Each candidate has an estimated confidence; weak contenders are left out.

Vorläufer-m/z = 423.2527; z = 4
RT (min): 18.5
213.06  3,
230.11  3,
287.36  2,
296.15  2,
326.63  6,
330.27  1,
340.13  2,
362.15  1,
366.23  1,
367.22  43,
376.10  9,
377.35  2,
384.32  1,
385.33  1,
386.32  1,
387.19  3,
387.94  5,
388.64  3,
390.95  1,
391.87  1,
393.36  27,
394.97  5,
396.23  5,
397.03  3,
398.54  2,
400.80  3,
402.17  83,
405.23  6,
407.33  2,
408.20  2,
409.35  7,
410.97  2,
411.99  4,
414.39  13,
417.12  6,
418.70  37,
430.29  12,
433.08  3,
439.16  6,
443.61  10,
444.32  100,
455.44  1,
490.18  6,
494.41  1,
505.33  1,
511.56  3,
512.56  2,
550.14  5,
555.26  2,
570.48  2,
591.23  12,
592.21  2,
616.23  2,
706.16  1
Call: [+229.1629]-K[+229.1629]YHPDTNK[+229.1629] (probable, 95%)
Mods: a TMT 6/10/11-plex tag on the N-terminus, a TMT 6/10/11-plex tag on K1 and a TMT 6/10/11-plex tag on K8
Molecular formula: C68[13C]12H127N16[15N]3O20
Monoisotopic mass: 1688.9818 Da
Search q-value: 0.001
Source protein: DnaJ homolog subfamily A member 3, mitochondrial (Dnaja3, Q99M87)
Neutral mass: 1688.982 Da
Fragment annotation:
213.06  3 unknown,
230.11  3 unknown,
287.36  2 unknown,
296.15  2 unknown,
326.63  6 unknown,
330.27  1 unknown,
340.13  2 unknown,
362.15  1 unknown,
366.23  1 unknown,
367.22  43 b5+++,
376.10  9 y1+,
377.35  2 unknown,
384.32  1 unknown,
385.33  1 unknown,
386.32  1 unknown,
387.19  3 unknown,
387.94  5 unknown,
388.64  3 unknown,
390.95  1 unknown,
391.87  1 unknown,
393.36  27 y5-H2O++,
394.97  5 unknown,
396.23  5 unknown,
397.03  3 unknown,
398.54  2 unknown,
400.80  3 unknown,
402.17  83 y5++,
405.23  6 unknown,
407.33  2 unknown,
408.20  2 unknown,
409.35  7 unknown,
410.97  2 unknown,
411.99  4 unknown,
414.39  13 unknown,
417.12  6 unknown,
418.70  37 prec-H2O++++,
430.29  12 unknown,
433.08  3 unknown,
439.16  6 unknown,
443.61  10 unknown,
444.32  100 b3++,
455.44  1 unknown,
490.18  6 y2+,
494.41  1 unknown,
505.33  1 unknown,
511.56  3 unknown,
512.56  2 unknown,
550.14  5 unknown,
555.26  2 unknown,
570.48  2 unknown,
591.23  12 y3+,
592.21  2 y3+ isotope,
616.23  2 unknown,
706.16  1 unknown

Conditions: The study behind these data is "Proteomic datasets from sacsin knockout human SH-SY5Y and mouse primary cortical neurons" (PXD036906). The sample under study is from Mus musculus. The study asks how loss of sacsin, the protein mutated in the inherited cerebellar ataxia ARSACS, causes cellular deficits. Sacsin knockout and wild type human SH-SY5Y cells and mouse primary cortical neurons were profiled by proteome, phosphoproteome, kinome and surfaceome analyses. The single run here is a TMT-multiplexed primary neuron proteome search result that combines both genotypes. Cleavage enzyme: trypsin. Fragmented by CID. Expect fragment mass errors of up to 0.5 m/z.